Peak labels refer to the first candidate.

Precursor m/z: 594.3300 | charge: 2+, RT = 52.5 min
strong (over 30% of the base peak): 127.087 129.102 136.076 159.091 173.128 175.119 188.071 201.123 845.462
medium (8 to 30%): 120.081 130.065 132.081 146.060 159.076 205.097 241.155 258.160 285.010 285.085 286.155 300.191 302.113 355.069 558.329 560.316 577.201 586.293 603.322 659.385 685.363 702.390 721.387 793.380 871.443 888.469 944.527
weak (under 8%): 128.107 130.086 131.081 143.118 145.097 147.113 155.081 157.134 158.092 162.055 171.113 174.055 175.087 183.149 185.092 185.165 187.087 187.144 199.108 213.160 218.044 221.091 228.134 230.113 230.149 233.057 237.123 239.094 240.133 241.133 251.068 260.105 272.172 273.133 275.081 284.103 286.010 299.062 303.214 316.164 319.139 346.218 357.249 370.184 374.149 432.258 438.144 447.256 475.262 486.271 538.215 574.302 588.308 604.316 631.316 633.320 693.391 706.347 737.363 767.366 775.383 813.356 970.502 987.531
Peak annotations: 175.12 [y1], 346.22 [y2], 475.26 [y3], 603.32 [y4], 702.39 [y5], 888.47 [y6], 987.53 [y7], 201.12 [b2], 300.19 [b3], 486.27 [b4], 158.09 [y1-NH3], 586.29 [y4-NH3], 685.36 [y5-NH3], 871.44 [y6-NH3], 970.50 [y7-NH3], 173.13 [a2], 159.09 [imm. W]
ID: SIVWVQEK[+43.0058]R
Probability correct: 0.90
Formula: C53H86N16O15
Intensity explained: 37%
Bond coverage: 7 of 8
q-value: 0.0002
Source protein: HECT-type E3 ubiquitin transferase (PTSG_12883, F2UMM9)
Location: 1606-1614
Precursor neutral mass: 1186.645 Da
Stretches of unproven order: S1-I2

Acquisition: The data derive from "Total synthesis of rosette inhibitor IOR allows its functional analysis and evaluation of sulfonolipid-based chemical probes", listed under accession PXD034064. Protease used: trypsin.